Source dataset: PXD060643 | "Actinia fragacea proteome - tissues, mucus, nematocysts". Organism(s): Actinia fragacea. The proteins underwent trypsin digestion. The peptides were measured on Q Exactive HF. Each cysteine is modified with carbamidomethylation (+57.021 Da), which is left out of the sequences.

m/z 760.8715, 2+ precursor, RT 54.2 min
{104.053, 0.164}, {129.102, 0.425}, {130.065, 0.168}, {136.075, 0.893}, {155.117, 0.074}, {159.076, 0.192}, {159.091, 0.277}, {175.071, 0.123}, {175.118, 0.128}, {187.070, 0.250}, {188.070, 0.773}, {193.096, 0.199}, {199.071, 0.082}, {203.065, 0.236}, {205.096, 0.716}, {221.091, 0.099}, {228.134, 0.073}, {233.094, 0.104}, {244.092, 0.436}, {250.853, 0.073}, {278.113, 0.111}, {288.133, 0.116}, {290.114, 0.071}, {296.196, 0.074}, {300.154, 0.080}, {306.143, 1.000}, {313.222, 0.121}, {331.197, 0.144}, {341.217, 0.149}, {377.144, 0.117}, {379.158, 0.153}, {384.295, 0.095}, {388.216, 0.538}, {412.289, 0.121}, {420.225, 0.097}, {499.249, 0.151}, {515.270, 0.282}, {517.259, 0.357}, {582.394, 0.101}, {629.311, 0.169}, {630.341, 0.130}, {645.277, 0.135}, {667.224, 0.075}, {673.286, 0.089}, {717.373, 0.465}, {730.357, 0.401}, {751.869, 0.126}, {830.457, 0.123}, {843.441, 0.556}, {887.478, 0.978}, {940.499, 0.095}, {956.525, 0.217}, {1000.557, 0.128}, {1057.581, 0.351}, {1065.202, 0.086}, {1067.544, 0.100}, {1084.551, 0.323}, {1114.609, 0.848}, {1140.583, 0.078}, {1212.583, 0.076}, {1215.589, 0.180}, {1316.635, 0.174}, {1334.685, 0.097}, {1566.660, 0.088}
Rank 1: KIAVGIDNESGMTW [0.99]
Error: -3.7 ppm
Backbone bonds with an ion: 7 of 13
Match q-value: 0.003
Protein match: Cytolysin tenebrosin-B (P30834)
Neutral mass: 1519.728 Da
Interpreted peaks: 205.096 (y1); 306.143 (y2); 313.222 (b3); 412.289 (b4); 582.394 (b6); 940.499 (b9); 1084.551 (b11); 1215.589 (b12); 1316.635 (b13); 288.133 (y2-H2O); 296.196 (b3-NH3); 1067.544 (b11-NH3); 384.295 (a4); 751.869 (precursor-H2O 2+); 228.134 (internal AVG); 290.114 (internal GMT); 341.217 (internal IAVG); 377.144 (internal SGMT); 104.053 (imm M); 159.091 (imm W)